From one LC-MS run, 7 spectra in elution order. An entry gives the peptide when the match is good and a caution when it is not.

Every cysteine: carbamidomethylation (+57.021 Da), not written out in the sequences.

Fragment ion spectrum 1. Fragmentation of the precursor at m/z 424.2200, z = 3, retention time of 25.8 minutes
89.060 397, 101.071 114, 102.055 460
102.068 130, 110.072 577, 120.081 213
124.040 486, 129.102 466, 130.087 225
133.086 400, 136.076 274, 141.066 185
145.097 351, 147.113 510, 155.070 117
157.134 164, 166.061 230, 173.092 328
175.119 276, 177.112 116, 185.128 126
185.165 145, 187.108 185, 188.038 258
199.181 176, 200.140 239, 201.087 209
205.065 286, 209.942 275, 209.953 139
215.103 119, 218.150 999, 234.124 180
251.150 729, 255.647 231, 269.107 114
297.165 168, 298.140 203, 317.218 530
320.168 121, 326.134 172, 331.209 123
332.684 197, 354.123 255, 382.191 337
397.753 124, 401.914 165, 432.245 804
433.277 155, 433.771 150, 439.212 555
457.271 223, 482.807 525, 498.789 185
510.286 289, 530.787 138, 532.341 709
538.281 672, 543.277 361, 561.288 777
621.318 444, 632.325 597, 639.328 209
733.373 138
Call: IHMGVTAEN[Deamidated]VAK
Match probability: 0.99
Fragment annotation: 102.055 immonium E | 110.072 immonium H | 129.102 y(1)-H2O | 130.087 y(1)-NH3 | 145.097 internal TA-CO | 147.113 y(1) | 173.092 internal TA | 187.108 internal N[Deamidated]V-CO | 200.140 y(2)-H2O | 201.087 internal AE | 215.103 internal N[Deamidated]V | 218.150 y(2) | 251.150 b(2) | 269.107 internal HM | 317.218 y(3) | 320.168 b(6)++ | 382.191 b(3) | 432.245 y(4) | 439.212 b(4) | 510.286 a(5) | 538.281 b(5) | 543.277 y(5)-H2O | 561.288 y(5) | 621.318 b(6)-H2O | 632.325 y(6) | 639.328 b(6) | 733.373 y(7)

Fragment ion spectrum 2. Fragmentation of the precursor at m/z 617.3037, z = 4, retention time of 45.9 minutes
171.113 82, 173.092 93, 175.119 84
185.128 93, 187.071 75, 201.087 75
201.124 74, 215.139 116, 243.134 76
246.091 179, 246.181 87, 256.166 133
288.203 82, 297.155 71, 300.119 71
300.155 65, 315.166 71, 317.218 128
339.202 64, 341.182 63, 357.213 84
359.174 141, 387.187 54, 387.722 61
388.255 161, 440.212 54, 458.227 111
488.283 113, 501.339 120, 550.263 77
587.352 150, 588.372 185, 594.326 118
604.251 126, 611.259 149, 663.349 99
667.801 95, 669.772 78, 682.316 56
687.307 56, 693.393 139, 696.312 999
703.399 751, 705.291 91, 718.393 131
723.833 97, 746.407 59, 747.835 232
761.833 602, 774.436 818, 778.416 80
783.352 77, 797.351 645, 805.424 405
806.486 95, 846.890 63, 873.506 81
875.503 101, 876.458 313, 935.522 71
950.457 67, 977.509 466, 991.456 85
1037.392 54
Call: AIWSVHCHN[Deamidated]DLGMAVAN[Deamidated]SLAAVK
Match probability: 0.95
Fragment annotation: 171.113 internal LG | 185.128 b(2) | 187.071 internal AN[Deamidated] | 201.124 internal SL | 246.181 y(2) | 256.166 internal LAA | 317.218 y(3) | 359.174 internal GMAV | 387.187 internal AN[Deamidated]SL | 387.722 y(8)++ | 388.255 y(4) | 501.339 y(5) | 588.372 y(6) | 611.259 b(10)++ | 667.801 b(11)++ | 687.307 b(12)-H2O++ | 696.312 b(12)++ | 703.399 y(7) | 761.833 b(13)++ | 774.436 y(8) | 797.351 b(14)++ | 846.890 b(15)++ | 873.506 y(9) | 991.456 b(8)

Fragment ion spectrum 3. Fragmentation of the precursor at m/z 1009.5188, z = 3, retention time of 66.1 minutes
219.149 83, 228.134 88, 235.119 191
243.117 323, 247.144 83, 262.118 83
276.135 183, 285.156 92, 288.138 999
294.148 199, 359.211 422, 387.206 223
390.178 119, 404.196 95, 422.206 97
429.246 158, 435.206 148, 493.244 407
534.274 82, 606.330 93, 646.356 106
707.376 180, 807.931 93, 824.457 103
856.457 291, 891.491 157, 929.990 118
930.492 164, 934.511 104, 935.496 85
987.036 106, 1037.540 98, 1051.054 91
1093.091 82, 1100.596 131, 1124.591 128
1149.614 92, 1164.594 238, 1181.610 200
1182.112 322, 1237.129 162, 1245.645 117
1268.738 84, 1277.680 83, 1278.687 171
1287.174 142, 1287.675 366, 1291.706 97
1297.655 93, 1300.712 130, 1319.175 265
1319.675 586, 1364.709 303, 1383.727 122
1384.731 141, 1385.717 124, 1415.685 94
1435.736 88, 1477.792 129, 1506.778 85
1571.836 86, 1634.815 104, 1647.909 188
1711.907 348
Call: VGMVFQNFELFPHLSITENLTIAQM[Oxidation]K isolated at M+3
Match probability: 0.99
Fragment annotation: 219.149 internal VF-CO | 228.134 internal NL | 235.119 internal PH | 247.144 internal VF | 262.118 internal NF | 276.135 internal FQ | 288.138 b(3) | 294.148 y(2) | 359.211 a(4) | 387.206 b(4) | 390.178 internal FQN | 404.196 y(3)-H2O | 422.206 y(3) | 429.246 y(4)-CH4SO | 435.206 internal GMVF | 493.244 y(4) | 534.274 b(5) | 606.330 y(5) | 707.376 y(6) | 807.931 y(14)++ | 824.457 y(15)-CH4SO++ | 856.457 y(15)++ | 929.990 y(16)++ | 930.492 y(16)++ isotope | 934.511 y(8) | 1051.054 y(18)++ | 1100.596 y(10)-CH4SO | 1124.591 y(19)++ | 1149.614 y(20)-CH4SO++ | 1164.594 y(10) | 1181.610 y(20)++ | 1182.112 y(20)++ isotope | 1237.129 y(21)-NH3++ | 1245.645 y(21)++ | 1277.680 y(11) | 1278.687 y(11) isotope | 1287.174 y(22)-CH4SO++ | 1287.675 y(22)-CH4SO++ isotope | 1300.712 y(12)-CH4SO | 1319.175 y(22)++ | 1319.675 y(22)++ isotope | 1364.709 y(12) | 1477.792 y(13) | 1647.909 y(15)-CH4SO | 1711.907 y(15)

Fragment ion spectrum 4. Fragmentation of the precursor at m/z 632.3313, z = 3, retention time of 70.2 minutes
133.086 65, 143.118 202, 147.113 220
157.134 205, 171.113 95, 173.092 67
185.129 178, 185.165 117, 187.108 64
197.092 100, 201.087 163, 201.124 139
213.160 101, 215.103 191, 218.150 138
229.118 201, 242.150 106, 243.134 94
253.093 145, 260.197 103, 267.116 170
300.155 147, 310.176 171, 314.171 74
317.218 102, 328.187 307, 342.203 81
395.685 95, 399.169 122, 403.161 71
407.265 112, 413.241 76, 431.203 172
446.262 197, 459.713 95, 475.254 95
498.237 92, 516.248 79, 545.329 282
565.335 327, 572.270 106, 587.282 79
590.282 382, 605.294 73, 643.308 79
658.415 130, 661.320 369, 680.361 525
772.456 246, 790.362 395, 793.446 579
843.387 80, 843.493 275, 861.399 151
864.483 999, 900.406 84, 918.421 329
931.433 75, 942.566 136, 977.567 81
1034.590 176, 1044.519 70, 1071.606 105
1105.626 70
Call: [Delta:H(2)C(2)]-TSIFDAEAGIALDGTFIK
Match probability: 0.85
Fragment annotation: 143.118 internal GI-CO | 147.113 y(1) | 157.134 internal IA-CO | 171.113 internal GI | 173.092 internal AE-CO | 185.129 internal IA | 187.108 a(2) | 197.092 b(2)-H2O | 201.087 internal AE | 201.124 internal SI | 215.103 b(2) | 229.118 internal LD | 242.150 internal AGI | 260.197 y(2) | 300.155 internal ALD | 310.176 b(3)-H2O | 328.187 b(3) | 407.265 y(3) | 413.241 internal IALD | 475.254 b(4) | 565.335 y(5) | 572.270 b(5)-H2O | 590.282 b(5) | 643.308 b(6)-H2O | 661.320 b(6) | 680.361 y(6) | 790.362 b(7) | 793.446 y(7) | 843.387 b(8)-H2O | 861.399 b(8) | 864.483 y(8) | 900.406 b(9)-H2O | 918.421 b(9) | 977.567 y(9) | 1034.590 y(10) | 1105.626 y(11)

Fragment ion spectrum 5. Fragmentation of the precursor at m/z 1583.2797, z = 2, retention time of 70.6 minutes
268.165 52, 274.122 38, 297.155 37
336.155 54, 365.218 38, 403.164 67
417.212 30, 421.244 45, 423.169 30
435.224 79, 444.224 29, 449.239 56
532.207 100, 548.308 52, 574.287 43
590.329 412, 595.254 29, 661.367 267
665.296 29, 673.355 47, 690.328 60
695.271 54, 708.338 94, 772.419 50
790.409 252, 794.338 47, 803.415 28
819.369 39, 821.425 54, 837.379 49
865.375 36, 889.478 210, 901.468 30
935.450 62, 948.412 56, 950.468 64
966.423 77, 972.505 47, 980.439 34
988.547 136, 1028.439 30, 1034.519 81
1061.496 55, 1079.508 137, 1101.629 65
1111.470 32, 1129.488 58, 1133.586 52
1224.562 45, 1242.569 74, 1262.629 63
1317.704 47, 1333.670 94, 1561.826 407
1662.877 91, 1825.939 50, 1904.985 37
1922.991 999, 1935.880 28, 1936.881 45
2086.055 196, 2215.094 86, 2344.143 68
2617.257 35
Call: ITAYVCLEEYPYTPFSEIVVEAPQAFK isolated at M+1
Match probability: 0.99
Fragment annotation: 268.165 b(3)-H2O | 274.122 internal CL | 297.155 internal APQ | 336.155 internal TAY | 365.218 y(3) | 403.164 internal CLE | 421.244 a(4) | 423.169 internal YVC | 435.224 internal TAYV | 444.224 internal PQAF | 449.239 b(4) | 532.207 internal CLEE | 548.308 b(5) | 574.287 internal PFSEI | 590.329 y(5) | 661.367 y(6) | 673.355 internal PFSEIV | 690.328 b(6)-H2O | 708.338 b(6) | 772.419 y(14)-H2O++ | 790.409 y(7) | 803.415 b(7)-H2O | 821.425 b(7) | 889.478 y(8) | 950.468 b(8) | 988.547 y(9) | 1034.519 y(18)-H2O++ | 1061.496 b(9)-H2O | 1079.508 b(9) | 1101.629 y(10) | 1224.562 b(10)-H2O | 1242.569 b(10) | 1317.704 y(12) | 1561.826 y(14) | 1662.877 y(15) | 1825.939 y(16) | 1904.985 y(17)-H2O | 1922.991 y(17) | 2086.055 y(18) | 2215.094 y(19) | 2344.143 y(20) | 2617.257 y(22)

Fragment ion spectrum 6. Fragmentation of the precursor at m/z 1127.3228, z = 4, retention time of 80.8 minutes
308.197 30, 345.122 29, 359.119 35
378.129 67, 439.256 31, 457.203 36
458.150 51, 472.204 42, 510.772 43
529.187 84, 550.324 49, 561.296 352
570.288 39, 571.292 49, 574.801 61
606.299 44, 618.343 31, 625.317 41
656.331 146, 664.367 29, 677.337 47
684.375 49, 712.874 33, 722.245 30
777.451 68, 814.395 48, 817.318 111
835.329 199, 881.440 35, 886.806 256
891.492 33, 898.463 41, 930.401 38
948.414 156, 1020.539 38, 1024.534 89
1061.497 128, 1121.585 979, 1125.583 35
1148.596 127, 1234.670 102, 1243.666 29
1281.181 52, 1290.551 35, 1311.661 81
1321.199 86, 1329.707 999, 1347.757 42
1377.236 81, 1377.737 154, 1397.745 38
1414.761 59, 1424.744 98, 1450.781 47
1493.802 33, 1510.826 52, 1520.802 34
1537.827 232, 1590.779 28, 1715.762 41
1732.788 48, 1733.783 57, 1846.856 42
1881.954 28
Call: DFDPCSILLNNDLSAGIPPILENINEQYLLPPLHAGWSTR isolated at M+3
Match probability: 0.55
Not ruled out: DFDPCSILLNN[Deamidated]DLSAGIPPILENINEQYLLPPLHAGWSTR isolated at M+2 (0.20); DFDPCSILLN[Deamidated]NDLSAGIPPILENINEQYLLPPLHAGWSTR isolated at M+2 (0.10)
The 1 Da shift has two readings: isotope or deamidation.
Fragment annotation under the best match: 308.197 internal IPP | 345.122 internal PCS | 378.129 b(3) | 457.203 internal LNND | 550.324 internal PPILE | 561.296 y(10)++ | 571.292 internal PCSIL | 606.299 y(5) | 664.367 internal PPILEN | 677.337 y(6) | 684.375 internal PCSILL | 722.245 b(6) | 814.395 y(7) | 817.318 b(7)-H2O | 835.329 b(7) | 886.806 y(23)+++ | 930.401 b(8)-H2O | 948.414 b(8) | 1024.534 y(9) | 1061.497 b(9) | 1121.585 y(10) | 1234.670 y(11) | 1281.181 y(22)++ | 1321.199 y(23)-NH3++ | 1329.707 y(23)++ | 1347.757 y(12) | 1377.236 y(24)-H2O++ | 1377.737 y(24)-NH3++ | 1414.761 y(25)++ | 1493.802 y(27)++ | 1510.826 y(13) | 1715.762 b(16)-NH3 | 1732.788 b(16) | 1733.783 b(16) isotope | 1881.954 y(16)

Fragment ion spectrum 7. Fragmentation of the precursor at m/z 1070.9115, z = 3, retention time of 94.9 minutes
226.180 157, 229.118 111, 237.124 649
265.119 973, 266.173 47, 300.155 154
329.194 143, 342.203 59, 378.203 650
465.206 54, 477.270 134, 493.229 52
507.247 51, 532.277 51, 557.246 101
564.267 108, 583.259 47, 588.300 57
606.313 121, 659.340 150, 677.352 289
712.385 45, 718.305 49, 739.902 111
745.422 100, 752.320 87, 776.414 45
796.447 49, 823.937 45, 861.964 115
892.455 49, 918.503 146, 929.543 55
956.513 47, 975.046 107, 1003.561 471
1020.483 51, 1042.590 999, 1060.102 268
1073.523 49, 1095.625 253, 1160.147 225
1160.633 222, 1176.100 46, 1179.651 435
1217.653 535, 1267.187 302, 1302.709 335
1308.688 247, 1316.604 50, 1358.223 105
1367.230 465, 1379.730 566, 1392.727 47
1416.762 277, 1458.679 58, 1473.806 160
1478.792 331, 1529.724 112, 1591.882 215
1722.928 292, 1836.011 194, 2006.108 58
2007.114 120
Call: TYIVEAVDEALGLLMLVAEHPSLGVTELAR isolated at M+1
Match probability: 0.99
Fragment annotation: 229.118 internal VE | 237.124 a(2) | 265.119 b(2) | 300.155 internal VEA | 342.203 internal IVE | 378.203 b(3) | 477.270 b(4) | 588.300 b(5)-H2O | 606.313 b(5) | 659.340 b(6)-H2O | 677.352 b(6) | 739.902 y(14)++ | 745.422 y(7) | 776.414 b(7) | 796.447 y(15)++ | 861.964 y(16)++ | 918.503 y(17)++ | 975.046 y(18)++ | 1003.561 y(19)++ | 1020.483 b(9) | 1042.590 y(10) | 1060.102 y(20)++ | 1073.523 b(10)-H2O | 1095.625 y(21)++ | 1160.147 y(22)++ | 1179.651 y(11) | 1217.653 y(23)++ | 1267.187 y(24)++ | 1302.709 y(25)++ | 1308.688 y(12) | 1358.223 y(26)-H2O++ | 1367.230 y(26)++ | 1379.730 y(13) | 1416.762 y(27)++ | 1478.792 y(14) | 1591.882 y(15) | 1722.928 y(16) | 1836.011 y(17) | 2006.108 y(19) | 2007.114 y(19) isotope

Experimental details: This sample is of Cupriavidus necator H16 origin. Conditions of this sample: strain: H16 (DSM 428); genome: GCA_000009285.2; material: whole cells; setting: chemostat steady state; medium: minimal medium, ammonium limitation (fructose carbon source); dilution rate: 0.25 per hour. Peptides were produced with trypsin as the protease. Mass spectrometer Q Exactive HF, fragmentation HCD.